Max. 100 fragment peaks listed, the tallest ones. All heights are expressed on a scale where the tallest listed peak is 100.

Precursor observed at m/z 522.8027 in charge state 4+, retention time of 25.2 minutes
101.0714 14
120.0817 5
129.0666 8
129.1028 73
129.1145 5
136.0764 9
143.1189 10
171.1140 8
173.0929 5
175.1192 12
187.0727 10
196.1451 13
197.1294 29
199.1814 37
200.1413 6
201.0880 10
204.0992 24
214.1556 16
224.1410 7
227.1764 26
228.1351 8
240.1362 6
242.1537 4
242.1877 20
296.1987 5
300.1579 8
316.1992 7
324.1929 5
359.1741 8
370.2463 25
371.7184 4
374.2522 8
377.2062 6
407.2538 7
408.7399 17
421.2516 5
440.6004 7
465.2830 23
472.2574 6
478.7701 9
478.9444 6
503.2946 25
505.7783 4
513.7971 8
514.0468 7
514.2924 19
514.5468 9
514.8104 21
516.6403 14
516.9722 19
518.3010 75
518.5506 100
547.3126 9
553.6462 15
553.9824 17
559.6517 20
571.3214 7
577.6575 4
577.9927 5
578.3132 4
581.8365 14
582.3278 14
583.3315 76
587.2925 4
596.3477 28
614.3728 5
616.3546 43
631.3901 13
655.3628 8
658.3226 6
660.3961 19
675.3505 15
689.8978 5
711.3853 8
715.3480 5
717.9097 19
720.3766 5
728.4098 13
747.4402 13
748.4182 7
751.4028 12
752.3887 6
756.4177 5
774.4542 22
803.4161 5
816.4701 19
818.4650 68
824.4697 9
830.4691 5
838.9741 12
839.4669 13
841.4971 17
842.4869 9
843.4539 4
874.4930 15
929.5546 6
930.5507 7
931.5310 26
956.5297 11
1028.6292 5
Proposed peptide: QIVAELDKYVIGQKEAKR
Confidence: 99%
Chemical formula: C93H158N26O28; Calculated monoisotopic mass: 2087.1739 Da; Bonds covered: 14 of 17; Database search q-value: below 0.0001; Stretches of unproven order: Q1-I2, G12-Q13, A16-K17
Peaks accounted for: precursor-NH3++++ at 518.55, y15+++ at 583.33, precursor-H2O++++ at 518.30, y16+++ at 616.35, y10++ at 596.35, y4 at 503.29, y8++ at 465.28, y13++ at 774.45, y9++ at 514.81, y14+++ at 559.65, y7 at 816.47, y12++ at 717.91, y11++ at 660.40, y13+++ M+1 at 516.97, y7++ at 408.74, a2 at 214.16, y15++ at 874.49, a1 at 101.07, y13+++ at 516.64, y5 at 631.39, y1 at 175.12, b7-H2O at 751.40, y14++ at 838.97, internal AE at 201.09, internal VA-CO at 143.12, Y immonium at 136.08, internal VAE at 300.16, y3 at 374.25, internal VA at 171.11, b2-H2O at 224.14, b10-H2O++ at 571.32, y5++ at 316.20, y11+++ at 440.60, b7-NH3 at 752.39, y12+++ at 478.94, y8 at 929.55, internal AK at 200.14, internal AE-CO at 173.09, b3-NH3 at 324.19, y14-NH3++ at 830.47, R immonium at 129.11, y9 at 1028.63, b2 at 242.15, y6-NH3++ at 371.72

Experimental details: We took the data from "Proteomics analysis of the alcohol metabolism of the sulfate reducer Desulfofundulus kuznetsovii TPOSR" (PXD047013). The sample material stems from Desulfofundulus sp. TPOSR. Peptides were generated by digestion with trypsin. Spectra from Orbitrap Exploris 480, fragmentation method HCD.